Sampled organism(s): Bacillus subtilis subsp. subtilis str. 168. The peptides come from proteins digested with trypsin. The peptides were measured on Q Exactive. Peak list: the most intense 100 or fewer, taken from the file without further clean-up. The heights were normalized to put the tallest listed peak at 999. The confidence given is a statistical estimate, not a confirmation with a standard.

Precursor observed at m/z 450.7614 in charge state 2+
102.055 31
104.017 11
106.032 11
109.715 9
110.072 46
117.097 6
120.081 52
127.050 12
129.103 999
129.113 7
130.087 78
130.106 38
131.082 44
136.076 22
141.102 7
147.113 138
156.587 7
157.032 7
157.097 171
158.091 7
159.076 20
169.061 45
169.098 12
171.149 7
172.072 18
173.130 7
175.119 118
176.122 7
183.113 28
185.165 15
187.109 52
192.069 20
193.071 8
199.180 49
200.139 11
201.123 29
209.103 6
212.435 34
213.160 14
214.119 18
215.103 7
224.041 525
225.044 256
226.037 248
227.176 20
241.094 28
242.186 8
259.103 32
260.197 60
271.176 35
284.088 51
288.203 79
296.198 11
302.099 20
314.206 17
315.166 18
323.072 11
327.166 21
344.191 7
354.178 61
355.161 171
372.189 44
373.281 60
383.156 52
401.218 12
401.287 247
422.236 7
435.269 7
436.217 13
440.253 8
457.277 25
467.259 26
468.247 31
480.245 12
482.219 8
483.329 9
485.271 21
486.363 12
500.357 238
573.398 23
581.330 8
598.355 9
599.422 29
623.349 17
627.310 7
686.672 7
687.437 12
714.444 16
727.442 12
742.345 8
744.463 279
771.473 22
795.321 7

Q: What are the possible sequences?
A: EGDVVIIR, confident, 99%

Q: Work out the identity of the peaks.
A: [(102.055, "a1"), (129.113, "R immonium"), (158.091, "y1-17"), (159.076, "a2"), (169.061, "b2-18"), (175.119, "y1"), (176.122, "y1 M+1"), (271.176, "y2-17"), (284.088, "b3-18"), (288.203, "y2"), (302.099, "b3"), (383.156, "b4-18"), (401.287, "y3"), (483.329, "y4-17"), (500.357, "y4"), (599.422, "y5"), (771.473, "y7")]

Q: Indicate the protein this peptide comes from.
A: Dihydroxy-acid dehydratase (ilvD, P51785), residues 428 to 435.